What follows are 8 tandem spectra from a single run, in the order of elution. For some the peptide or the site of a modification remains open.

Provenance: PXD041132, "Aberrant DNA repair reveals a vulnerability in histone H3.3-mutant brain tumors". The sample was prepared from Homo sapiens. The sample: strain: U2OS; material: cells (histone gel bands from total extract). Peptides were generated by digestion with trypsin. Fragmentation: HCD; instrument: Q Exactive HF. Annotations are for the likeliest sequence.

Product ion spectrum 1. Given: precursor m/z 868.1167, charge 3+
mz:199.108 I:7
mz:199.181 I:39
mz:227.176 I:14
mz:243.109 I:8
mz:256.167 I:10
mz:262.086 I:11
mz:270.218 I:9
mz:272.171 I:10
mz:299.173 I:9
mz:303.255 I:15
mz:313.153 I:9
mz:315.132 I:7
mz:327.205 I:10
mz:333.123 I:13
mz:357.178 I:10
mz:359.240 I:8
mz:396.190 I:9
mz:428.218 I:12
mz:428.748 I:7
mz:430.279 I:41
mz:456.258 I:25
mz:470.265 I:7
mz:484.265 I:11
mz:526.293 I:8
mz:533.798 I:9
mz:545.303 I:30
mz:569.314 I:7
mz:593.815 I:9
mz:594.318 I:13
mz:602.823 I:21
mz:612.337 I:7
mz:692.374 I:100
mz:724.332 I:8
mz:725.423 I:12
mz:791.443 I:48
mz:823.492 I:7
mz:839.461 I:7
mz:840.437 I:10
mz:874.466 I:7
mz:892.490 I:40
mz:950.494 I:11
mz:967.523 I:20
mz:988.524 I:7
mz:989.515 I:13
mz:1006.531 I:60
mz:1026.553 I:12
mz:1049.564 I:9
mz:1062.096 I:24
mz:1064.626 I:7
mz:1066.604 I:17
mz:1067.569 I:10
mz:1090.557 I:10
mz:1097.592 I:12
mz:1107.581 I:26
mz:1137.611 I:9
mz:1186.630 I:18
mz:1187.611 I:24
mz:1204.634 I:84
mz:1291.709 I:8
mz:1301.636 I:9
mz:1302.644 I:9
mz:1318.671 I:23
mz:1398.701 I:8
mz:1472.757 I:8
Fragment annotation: {"y5": 692.374, "y10": 1204.634, "y8": 1006.531, "y6": 791.443, "y3": 430.279, "y7": 892.490, "a2": 199.181, "y4": 545.303, "y9": 1107.581, "y10-NH3": 1187.611, "y11": 1318.671, "y10^2": 602.823, "b9": 967.523, "y10-H2O": 1186.630, "b10": 1066.604, "b2": 227.176, "internal AM[Oxidation]N": 333.123, "y8-NH3": 989.515, "b7": 725.423, "b9^2": 484.265, "internal M[Oxidation]N": 262.086, "b9-NH3": 950.494, "internal IGDA": 357.178, "internal AAK[Propionyl]": 327.205, "y9-NH3": 1090.557, "internal AK[Propionyl]": 256.167, "b11": 1137.611, "b10^2": 533.798, "y11-NH3+i": 1302.644, "internal NPT": 313.153, "y10-H2O^2": 593.815, "y11-NH3": 1301.636, "internal K[Propionyl]N": 299.173, "b10-NH3": 1049.564, "internal NQ": 243.109, "b13": 1398.701, "y2": 359.240, "y13-CH4SO": 1472.757, "internal GDAA": 315.132, "b8": 839.461, "b5": 470.265, "internal PT": 199.108, "y8-H2O": 988.524, "b11^2": 569.314, "y7-H2O": 874.466}
Proposed sequence: LIGDAAK[Propionyl]NQVAM[Oxidation]NPTNTVFDAK[Propionyl]R
Confidence in the match: fairly high
Molecular formula: C112H184N32O37S; Calculated monoisotopic mass: 2601.3221 Da; Explained intensity: 80%; Species: Homo sapiens

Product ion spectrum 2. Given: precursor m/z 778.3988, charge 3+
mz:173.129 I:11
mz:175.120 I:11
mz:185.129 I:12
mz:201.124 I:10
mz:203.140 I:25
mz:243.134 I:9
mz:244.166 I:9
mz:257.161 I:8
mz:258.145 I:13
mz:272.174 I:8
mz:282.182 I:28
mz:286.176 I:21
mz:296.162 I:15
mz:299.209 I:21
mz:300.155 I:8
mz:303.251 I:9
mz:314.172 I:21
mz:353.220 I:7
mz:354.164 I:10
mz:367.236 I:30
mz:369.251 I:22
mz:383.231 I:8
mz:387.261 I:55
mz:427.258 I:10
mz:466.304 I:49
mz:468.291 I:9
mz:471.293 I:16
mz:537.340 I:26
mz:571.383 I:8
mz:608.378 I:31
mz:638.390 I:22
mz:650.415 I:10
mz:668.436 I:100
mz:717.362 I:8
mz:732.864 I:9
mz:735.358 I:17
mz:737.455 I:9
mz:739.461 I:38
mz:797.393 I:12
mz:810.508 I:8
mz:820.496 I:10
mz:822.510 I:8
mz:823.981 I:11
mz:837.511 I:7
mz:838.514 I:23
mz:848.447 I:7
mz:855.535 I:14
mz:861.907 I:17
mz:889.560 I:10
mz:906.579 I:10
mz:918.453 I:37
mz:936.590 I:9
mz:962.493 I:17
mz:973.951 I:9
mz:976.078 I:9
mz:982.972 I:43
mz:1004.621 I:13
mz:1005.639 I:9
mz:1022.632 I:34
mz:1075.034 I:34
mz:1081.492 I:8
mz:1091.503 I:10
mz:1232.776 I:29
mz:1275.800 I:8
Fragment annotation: {"y15^2": 982.972, "y14^2": 918.453, "y16^2": 1075.034, "b3": 369.251, "y13^2": 861.907, "y2-NH3": 258.145, "b2": 185.129, "y12^2": 797.393, "y11^2": 732.864, "y2-H2O": 257.161}
Proposed sequence: AIK[Propionyl]ELEEWYARQDEQLQK
Confidence in the match: low

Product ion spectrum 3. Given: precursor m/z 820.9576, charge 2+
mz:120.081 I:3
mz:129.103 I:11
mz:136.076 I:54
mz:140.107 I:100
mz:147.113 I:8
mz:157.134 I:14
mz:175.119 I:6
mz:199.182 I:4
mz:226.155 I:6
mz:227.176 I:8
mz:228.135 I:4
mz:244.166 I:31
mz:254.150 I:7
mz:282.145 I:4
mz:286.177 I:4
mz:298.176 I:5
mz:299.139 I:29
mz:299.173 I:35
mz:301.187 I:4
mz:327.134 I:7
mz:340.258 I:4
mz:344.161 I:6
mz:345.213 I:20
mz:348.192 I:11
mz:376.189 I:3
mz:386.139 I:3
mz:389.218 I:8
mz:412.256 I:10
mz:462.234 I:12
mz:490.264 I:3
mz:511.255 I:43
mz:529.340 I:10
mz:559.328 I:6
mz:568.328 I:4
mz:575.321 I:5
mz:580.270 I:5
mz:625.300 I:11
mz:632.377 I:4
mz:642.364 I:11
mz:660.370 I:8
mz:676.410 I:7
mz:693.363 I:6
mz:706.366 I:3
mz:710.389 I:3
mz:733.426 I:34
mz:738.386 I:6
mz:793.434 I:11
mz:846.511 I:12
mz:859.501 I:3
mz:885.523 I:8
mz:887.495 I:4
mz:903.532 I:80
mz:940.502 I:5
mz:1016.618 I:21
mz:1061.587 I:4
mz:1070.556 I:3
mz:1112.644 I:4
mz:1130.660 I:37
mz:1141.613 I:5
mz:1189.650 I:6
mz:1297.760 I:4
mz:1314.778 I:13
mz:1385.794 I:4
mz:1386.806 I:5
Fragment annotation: {"y8": 903.532, "imm Y": 136.076, "b3": 511.255, "y10": 1130.660, "internal K[Propionyl]N": 299.173, "y6": 733.426, "y2": 244.166, "a2": 299.139, "y9": 1016.618, "y3": 345.213, "y11": 1314.778, "y7": 846.511, "internal YK[Propionyl]N": 462.234, "y1-H2O": 129.103, "internal YK[Propionyl]": 348.192, "b4": 625.300, "y4": 529.340, "internal K[Propionyl]NI": 412.256, "y1": 147.113, "y8-H2O": 885.523, "internal GFK[Propionyl]": 389.218, "y5": 676.410, "b2": 327.134, "b5": 738.386, "y2-H2O": 226.155, "internal YK[Propionyl]NI": 575.321, "y10-H2O": 1112.644, "internal NI": 228.135, "internal K[Propionyl]T": 286.177, "y11-NH3": 1297.760, "internal GFK[Propionyl]T": 490.264, "imm F": 120.081, "a5": 710.389}
Proposed sequence: YYK[Propionyl]NIGLGFK[Propionyl]TPK
Confidence in the match: fairly high
Molecular formula: C80H121N17O20; Calculated monoisotopic mass: 1639.8974 Da; Explained intensity: 68%; Species: Homo sapiens

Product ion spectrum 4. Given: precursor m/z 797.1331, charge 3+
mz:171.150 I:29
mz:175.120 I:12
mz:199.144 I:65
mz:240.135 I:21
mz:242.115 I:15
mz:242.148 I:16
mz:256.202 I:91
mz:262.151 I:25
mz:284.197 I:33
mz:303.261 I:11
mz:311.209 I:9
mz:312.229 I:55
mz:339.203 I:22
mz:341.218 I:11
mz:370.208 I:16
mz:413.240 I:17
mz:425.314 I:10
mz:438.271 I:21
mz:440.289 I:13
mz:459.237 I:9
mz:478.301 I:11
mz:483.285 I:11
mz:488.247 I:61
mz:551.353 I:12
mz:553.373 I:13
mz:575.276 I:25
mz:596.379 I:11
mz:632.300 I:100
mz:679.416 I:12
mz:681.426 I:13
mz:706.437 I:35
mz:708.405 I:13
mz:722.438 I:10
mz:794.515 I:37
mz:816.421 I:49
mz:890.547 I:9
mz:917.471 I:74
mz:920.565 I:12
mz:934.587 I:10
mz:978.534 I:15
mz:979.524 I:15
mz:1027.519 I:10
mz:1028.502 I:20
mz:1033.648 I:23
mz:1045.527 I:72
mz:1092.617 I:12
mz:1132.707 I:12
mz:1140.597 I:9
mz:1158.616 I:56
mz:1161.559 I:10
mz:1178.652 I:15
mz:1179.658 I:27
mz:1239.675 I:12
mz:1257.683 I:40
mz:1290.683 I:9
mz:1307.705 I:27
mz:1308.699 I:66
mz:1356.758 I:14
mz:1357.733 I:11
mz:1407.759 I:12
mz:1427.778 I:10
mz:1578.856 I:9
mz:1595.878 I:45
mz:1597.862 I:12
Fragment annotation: {"y6": 632.300, "y8": 917.471, "y9": 1045.527, "b2": 199.144, "y4": 488.247, "y10": 1158.616, "b3": 312.229, "y7": 816.421, "y15": 1595.878, "y11": 1257.683, "b8": 794.515, "internal IIG": 284.197, "a2": 171.150, "y2": 262.151, "y5": 575.276, "b11": 1033.648, "internal GK[Propionyl]P": 339.203, "internal PAAVV": 438.271, "internal PAA": 240.135, "y9-NH3": 1028.502, "internal GK[Propionyl]": 242.148, "internal GAGK[Propionyl]": 370.208, "internal GSP": 242.115, "y12": 1356.758, "b6": 553.373, "internal VVLQ": 440.289, "y1": 175.120, "internal PAAVVL": 551.353, "b12": 1132.707, "y11-H2O": 1239.675, "internal VLQ": 341.218, "y9-H2O": 1027.519, "y13": 1427.778, "b4": 425.314, "y10-H2O": 1140.597, "y15-NH3": 1578.856, "y8^2": 459.237}
Proposed sequence: VVIIGAGK[Propionyl]PAAVVLQTK[Propionyl]GSPESR
Confidence in the match: fairly high
Molecular formula: C107H185N29O32; Calculated monoisotopic mass: 2388.3740 Da; Explained intensity: 68%; Species: Homo sapiens

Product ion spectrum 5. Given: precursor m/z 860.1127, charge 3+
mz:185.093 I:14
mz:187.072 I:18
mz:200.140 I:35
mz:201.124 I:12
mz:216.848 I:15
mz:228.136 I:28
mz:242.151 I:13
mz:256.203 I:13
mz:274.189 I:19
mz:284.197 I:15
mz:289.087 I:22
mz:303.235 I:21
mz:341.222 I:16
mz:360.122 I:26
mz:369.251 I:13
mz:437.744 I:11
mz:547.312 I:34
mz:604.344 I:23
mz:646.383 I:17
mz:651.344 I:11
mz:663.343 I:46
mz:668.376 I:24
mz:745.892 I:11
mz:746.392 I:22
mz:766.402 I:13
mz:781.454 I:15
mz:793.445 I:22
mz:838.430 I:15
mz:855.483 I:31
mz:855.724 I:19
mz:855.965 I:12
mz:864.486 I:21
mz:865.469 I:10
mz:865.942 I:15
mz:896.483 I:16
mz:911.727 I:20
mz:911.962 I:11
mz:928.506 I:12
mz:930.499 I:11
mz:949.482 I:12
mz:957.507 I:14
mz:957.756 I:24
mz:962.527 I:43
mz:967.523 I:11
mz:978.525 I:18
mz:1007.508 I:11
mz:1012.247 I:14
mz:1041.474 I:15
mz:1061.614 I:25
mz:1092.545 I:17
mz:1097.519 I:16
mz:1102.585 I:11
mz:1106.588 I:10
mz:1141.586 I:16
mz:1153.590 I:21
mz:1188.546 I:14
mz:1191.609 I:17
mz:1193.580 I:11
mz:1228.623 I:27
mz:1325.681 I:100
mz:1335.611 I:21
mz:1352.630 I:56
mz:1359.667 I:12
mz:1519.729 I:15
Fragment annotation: {"y11": 1325.681, "y11^2": 663.343, "a2": 200.140, "y4": 547.312, "b2": 228.136, "y10": 1228.623, "b6": 668.376, "y6": 793.445, "y7": 864.486, "b11": 1153.590, "y8": 978.525, "y5": 646.383, "y9": 1141.586, "b8": 896.483, "b3": 341.222, "b7": 781.454, "b9": 967.523, "b10-NH3": 1007.508, "b6-NH3": 651.344}
Proposed sequence: NIIQQAIDAGEVPSYNAFVK[Propionyl]ESK at M+1
Confidence in the match: low
Other candidates: NIIQQAIDAGEVPSYNAFVKESK[Propionyl] at M+1 (very low)

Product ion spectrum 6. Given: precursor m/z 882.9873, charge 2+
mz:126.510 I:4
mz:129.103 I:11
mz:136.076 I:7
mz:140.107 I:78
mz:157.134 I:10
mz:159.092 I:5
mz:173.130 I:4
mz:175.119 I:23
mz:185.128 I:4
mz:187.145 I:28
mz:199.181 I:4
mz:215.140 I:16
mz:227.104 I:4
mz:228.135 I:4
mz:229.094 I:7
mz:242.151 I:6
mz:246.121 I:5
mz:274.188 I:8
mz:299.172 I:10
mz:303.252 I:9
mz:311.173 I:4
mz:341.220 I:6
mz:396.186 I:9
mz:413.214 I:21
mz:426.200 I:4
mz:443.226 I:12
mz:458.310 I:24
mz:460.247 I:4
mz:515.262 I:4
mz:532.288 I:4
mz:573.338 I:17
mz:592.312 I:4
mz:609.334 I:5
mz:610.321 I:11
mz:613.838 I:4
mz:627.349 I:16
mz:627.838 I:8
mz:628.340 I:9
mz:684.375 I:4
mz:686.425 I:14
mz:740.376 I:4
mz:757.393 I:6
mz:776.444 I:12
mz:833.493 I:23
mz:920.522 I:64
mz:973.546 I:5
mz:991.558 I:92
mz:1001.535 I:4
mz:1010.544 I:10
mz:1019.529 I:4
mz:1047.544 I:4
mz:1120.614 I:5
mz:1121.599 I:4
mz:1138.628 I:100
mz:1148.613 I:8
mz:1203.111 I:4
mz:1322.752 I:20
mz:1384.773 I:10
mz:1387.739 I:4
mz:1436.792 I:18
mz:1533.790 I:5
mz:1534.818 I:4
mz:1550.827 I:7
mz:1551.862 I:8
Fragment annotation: {"y9": 1138.628, "y8": 991.558, "y7": 920.522, "a2": 187.145, "y3": 458.310, "y1": 175.119, "y6": 833.493, "internal NNK[Propionyl]": 413.214, "y10": 1322.752, "y11": 1436.792, "y4": 573.338, "b2": 215.140, "b5": 627.349, "y5": 686.425, "b4": 443.226, "b5-NH3": 610.321, "internal NK[Propionyl]": 299.172, "y2": 274.188, "internal NN": 229.094, "y12": 1550.827, "b6-NH3": 757.393, "y9-H2O": 1120.614, "y8-H2O": 973.546, "b5-H2O": 609.334, "internal LN": 228.135, "b3-H2O": 311.173, "b4-NH3": 426.200, "y9-NH3": 1121.599}
Proposed sequence: TLNNK[Propionyl]FASFIDK[Propionyl]VR
Confidence in the match: fairly high
Molecular formula: C81H129N21O23; Calculated monoisotopic mass: 1763.9570 Da; Explained intensity: 66%

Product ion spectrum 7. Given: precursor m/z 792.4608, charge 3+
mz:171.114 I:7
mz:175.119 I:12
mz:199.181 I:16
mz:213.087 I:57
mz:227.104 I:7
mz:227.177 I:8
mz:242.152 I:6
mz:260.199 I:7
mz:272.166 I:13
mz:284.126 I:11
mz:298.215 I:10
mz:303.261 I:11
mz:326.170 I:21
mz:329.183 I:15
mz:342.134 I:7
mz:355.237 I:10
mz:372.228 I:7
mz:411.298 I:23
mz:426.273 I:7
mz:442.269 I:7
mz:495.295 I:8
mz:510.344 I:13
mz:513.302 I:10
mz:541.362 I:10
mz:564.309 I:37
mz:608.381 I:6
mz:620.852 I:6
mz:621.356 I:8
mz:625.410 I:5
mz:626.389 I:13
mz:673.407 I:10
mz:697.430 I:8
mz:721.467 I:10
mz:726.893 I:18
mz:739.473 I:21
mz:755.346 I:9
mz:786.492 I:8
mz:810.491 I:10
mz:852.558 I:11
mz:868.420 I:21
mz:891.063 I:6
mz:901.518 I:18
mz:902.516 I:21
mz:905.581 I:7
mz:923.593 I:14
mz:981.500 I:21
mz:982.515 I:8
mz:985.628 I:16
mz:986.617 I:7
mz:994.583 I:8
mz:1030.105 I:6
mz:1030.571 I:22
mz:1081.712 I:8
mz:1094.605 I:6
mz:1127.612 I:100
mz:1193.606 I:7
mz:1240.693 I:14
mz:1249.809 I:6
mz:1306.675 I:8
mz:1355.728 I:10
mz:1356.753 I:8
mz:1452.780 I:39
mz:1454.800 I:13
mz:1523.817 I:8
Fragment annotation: {"y9": 1127.612, "internal PD": 213.087, "y12": 1452.780, "y9^2": 564.309, "b3": 411.298, "y8": 1030.571, "internal PDL": 326.170, "b6": 739.473, "y12^2": 726.893, "y7": 901.518, "a2": 199.181, "internal SK[Propionyl]G": 329.183, "y10": 1240.693, "b8": 923.593, "y4": 510.344, "internal APD": 284.126, "b7": 852.558, "internal K[Propionyl]SK[Propionyl]G": 513.302, "b6-H2O": 721.467, "y11": 1355.728, "internal K[Propionyl]GL": 355.237, "internal LK[Propionyl]": 298.215, "y5": 673.407, "b2": 227.177, "y10^2+i": 621.356, "y13": 1523.817, "y6": 786.492, "internal K[Propionyl]GLA": 426.273, "internal GL": 171.114, "internal SK[Propionyl]GL": 442.269, "internal PE": 227.104, "y2": 260.199, "b8-H2O": 905.581, "y10^2": 620.852, "internal K[Propionyl]G": 242.152}
Proposed sequence: ILK[Propionyl]SK[Propionyl]GLAPDLPEDLYHLIK
Confidence in the match: fairly high
Molecular formula: C112H183N25O31; Calculated monoisotopic mass: 2374.3512 Da; Explained intensity: 67%; Species: Homo sapiens

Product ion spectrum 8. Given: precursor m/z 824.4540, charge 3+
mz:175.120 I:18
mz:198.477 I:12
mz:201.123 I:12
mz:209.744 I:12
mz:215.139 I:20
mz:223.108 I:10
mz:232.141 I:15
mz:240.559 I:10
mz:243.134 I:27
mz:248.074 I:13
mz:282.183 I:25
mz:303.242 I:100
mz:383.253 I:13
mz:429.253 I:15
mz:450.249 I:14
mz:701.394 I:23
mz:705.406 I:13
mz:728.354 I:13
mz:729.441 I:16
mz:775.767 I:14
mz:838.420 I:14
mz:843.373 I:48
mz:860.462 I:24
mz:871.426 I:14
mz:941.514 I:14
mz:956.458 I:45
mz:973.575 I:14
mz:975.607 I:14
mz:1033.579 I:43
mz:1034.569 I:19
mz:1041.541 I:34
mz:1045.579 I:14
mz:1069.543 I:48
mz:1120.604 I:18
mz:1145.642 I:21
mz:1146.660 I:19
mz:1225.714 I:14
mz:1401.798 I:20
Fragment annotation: {"b9": 1069.543, "b7": 843.373, "b8": 956.458, "a9": 1041.541, "y8": 860.462, "y12^2": 701.394, "y12": 1401.798, "y10": 1120.604, "b6": 728.354}
Proposed sequence: GRDWNVDLIPK[Propionyl]FLMANGQLVK at M+1
Confidence in the match: low